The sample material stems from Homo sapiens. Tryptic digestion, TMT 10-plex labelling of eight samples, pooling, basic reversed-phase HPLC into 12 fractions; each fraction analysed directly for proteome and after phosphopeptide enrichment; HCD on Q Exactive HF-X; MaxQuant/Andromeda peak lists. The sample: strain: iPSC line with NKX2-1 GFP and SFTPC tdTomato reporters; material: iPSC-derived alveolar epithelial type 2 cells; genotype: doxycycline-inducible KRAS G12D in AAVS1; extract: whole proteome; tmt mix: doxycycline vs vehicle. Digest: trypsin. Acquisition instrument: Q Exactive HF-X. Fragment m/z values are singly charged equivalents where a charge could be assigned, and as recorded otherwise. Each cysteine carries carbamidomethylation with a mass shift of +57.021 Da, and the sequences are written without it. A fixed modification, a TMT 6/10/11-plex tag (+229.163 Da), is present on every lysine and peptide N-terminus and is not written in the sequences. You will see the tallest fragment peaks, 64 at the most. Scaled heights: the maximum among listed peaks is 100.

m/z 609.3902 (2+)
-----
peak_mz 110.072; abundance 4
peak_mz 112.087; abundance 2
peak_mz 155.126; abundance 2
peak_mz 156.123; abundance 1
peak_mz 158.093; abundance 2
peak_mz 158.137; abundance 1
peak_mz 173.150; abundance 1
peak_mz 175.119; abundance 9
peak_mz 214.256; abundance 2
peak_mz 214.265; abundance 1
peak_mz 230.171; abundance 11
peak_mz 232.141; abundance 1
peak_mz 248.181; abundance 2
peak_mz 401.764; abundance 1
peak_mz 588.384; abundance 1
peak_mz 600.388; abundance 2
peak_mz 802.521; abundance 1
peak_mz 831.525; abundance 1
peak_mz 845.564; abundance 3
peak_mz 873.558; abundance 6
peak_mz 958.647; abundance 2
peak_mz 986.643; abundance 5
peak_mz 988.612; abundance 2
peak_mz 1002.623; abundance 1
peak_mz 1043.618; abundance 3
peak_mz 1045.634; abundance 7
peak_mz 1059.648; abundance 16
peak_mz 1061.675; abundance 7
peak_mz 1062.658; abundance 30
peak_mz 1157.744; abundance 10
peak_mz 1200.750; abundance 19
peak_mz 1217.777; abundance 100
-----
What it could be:
1. SKQALGR	fairly high
Intensity explained: 56% | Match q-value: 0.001 | Protein's organism: Homo sapiens
Marked peaks:
ion	m/z
R-NH3 immonium	112.087
y1-NH3	158.093
y1	175.119
whole tag	230.171
y2	232.141
precursor-H2O^2+	600.388
b3	802.521
a4	845.564
b4	873.558
a5	958.647
b5	986.643
precursor	1217.777